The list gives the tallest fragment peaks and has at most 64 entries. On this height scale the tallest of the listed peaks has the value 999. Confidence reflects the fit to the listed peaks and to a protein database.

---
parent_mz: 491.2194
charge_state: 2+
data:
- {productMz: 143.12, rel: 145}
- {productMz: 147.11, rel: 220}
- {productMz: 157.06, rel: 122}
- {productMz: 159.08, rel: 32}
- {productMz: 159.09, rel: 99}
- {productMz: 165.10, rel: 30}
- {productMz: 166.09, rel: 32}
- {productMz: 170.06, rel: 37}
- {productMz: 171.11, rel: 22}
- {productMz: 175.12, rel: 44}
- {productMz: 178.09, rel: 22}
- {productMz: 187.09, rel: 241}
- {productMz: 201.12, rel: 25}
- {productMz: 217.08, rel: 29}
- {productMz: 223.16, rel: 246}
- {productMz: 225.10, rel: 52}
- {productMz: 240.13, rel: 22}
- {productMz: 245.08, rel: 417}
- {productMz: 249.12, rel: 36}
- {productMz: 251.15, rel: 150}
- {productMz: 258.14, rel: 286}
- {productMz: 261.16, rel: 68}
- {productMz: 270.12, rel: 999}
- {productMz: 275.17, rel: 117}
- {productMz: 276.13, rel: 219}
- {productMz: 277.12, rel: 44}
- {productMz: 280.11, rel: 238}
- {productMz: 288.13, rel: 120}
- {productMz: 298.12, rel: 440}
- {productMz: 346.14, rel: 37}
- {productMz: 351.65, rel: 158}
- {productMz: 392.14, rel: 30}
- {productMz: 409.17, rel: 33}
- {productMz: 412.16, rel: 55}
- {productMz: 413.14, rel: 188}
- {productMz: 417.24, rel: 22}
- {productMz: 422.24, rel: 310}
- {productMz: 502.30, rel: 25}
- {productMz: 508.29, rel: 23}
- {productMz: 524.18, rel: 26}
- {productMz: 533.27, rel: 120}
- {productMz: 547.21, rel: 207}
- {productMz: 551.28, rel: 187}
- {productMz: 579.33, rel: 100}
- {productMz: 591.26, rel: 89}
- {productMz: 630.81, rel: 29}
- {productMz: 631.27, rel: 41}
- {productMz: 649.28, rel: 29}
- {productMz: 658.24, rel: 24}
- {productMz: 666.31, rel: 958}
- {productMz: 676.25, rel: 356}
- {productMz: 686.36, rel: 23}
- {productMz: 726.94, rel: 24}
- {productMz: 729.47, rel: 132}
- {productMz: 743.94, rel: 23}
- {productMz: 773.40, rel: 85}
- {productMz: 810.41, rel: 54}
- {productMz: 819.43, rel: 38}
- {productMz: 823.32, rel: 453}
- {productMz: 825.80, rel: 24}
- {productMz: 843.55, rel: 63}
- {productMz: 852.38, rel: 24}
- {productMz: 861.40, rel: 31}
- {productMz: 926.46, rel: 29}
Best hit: EWDEFQK
P(correct): 99%
Modifications: none
Precursor error: +0.3 ppm
Share of listed intensity explained: 36%
Bond coverage: 6 of 6
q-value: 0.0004
Measured neutral mass: 980.424 Da
Stretches of unproven order: none
Fragment matches: 147.11 (y1), 159.09 (imm. W), 258.14 (y2-NH3), 275.17 (y2), 288.13 (a2), 298.12 (b2-H2O), 392.14 (internal DEF), 413.14 (b3-H2O), 422.24 (y3), 533.27 (y4-H2O), 551.28 (y4), 649.28 (y5-NH3), 666.31 (y5), 852.38 (y6)

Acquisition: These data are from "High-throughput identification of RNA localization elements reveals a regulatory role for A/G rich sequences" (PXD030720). The analysed material came from Mus musculus. The sample: material: RNA pull-down eluate from differentiated neuronal cell lysate; extract: desthiobiotinylated RNA affinity purification. Proteins were subjected to digestion with trypsin. The mass spectrometer was Q Exactive HF. Fragment m/z values are singly charged equivalents where a charge could be assigned, and as recorded otherwise.